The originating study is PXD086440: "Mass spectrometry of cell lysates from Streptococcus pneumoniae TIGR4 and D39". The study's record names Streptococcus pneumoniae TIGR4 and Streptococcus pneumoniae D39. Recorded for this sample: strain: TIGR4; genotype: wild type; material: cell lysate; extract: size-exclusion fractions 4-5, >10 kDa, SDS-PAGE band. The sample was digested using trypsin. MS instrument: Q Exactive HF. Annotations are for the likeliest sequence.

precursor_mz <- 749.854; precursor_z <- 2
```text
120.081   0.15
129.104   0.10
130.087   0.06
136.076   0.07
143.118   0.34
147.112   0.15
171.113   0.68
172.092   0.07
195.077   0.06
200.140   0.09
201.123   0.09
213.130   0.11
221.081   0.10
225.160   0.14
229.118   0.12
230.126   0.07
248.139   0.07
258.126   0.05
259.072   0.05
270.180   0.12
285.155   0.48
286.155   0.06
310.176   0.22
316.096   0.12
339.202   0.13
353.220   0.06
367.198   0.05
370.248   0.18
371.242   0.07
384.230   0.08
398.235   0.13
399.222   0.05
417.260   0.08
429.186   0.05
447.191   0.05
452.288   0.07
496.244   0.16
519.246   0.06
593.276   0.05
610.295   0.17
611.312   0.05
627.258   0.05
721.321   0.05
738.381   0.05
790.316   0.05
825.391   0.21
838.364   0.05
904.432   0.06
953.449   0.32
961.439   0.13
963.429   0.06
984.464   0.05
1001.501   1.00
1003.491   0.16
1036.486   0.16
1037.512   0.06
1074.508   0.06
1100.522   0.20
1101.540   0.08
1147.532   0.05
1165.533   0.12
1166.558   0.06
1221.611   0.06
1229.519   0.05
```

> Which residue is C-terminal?
Lysine (K).

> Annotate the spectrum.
{"y1-NH3": 130.087, "Imm-Y": 136.076, "a2": 143.118, "y1": 147.112, "b2": 171.113, "b3": 270.180, "y2": 310.176, "b4": 399.222, "int. QNW": 429.186, "int. AVEM[Oxidation]": 447.191, "y4-NH3": 593.276, "y4": 610.295, "y5-NH3": 721.321, "y6": 825.391, "y8": 953.449, "y9-CH4SO": 1036.486, "y10": 1229.519}

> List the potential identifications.
VAVEM[Oxidation]GASQNWYK
Estimated confidence: 99%

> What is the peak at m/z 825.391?
The signal at m/z 825.391 is annotated y6: the last 6 residues (SQNWYK), charge 1+.

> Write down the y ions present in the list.
y1, y2, y4, y6, y8 and y10.

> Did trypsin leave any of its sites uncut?
Count: 0.

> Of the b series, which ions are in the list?
b2, b3 and b4.